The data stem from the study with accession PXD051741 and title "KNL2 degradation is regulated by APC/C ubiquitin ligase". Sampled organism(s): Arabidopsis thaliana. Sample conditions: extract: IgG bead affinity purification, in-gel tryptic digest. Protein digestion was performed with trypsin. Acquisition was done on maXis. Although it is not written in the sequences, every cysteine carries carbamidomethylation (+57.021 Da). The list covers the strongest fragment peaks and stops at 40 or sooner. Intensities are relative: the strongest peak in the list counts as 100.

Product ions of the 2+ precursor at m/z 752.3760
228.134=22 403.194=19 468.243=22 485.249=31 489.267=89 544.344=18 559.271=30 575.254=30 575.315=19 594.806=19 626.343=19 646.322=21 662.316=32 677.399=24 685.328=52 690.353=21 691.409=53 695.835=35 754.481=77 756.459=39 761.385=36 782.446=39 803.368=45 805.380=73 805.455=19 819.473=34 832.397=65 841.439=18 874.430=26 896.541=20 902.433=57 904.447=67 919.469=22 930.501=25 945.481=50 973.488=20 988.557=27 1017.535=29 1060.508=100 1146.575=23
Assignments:
mz,ion
1060.508,y8
832.397,y6
685.328,y5
945.481,y7
695.835,y11++
485.249,y3
559.271,b5
594.806,y9++
Best match: ISDKDLFAEFYR, 99%
Modifications: none | Elemental formula: C70H102N16O21 | Precursor mass error: -2.1 ppm | Intensity explained: 26% | Precursor neutral mass: 1502.737 Da | Cleavage: one end was not made by the enzyme | Stretches of unproven order: S2-D3, A8-E9, F10-R12